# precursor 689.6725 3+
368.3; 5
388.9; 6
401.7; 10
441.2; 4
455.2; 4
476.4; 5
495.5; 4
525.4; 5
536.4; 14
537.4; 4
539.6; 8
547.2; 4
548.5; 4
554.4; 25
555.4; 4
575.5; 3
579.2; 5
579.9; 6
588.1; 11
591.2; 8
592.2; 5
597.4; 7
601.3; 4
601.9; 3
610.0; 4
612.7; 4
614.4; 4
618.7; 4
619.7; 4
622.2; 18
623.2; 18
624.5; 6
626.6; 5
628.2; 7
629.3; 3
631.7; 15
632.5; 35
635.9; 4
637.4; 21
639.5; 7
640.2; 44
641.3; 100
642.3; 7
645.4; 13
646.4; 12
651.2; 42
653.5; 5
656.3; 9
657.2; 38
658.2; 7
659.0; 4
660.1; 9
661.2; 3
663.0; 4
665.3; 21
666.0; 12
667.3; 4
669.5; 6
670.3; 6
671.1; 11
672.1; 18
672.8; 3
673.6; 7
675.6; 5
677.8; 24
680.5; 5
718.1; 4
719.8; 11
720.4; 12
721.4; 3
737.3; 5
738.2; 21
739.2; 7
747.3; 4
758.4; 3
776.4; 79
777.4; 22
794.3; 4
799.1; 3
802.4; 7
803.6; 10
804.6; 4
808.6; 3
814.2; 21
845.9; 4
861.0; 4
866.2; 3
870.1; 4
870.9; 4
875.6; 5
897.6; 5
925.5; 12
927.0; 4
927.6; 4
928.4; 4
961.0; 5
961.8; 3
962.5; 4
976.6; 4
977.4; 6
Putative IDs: {"DGTS[+79.9663]PTVKPAASVSGGVETVK": "95%"}
Modifications: phosphorylation on S4 | Chemical formula: C84H144N23O35P | Error: +1.2 ppm | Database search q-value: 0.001
Marked peaks:
641.3 b(14)-H3PO4 2+
776.4 y(8)
640.2 b(7)-H3PO4
657.2 parent-H3PO4 3+
632.5 y(6)
777.4 y(8) M+1
738.2 b(7)
637.4 b(13)-H2O 2+
814.2 y(17) 2+
665.3 y(14) 2+
739.2 b(7) M+1
962.5 y(10)
866.2 b(8)

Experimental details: This sample is of Arabidopsis thaliana origin. Cleavage enzyme: trypsin. What were the spectra measured on? LTQ Orbitrap. Fragment m/z values are accurate only to about 0.5.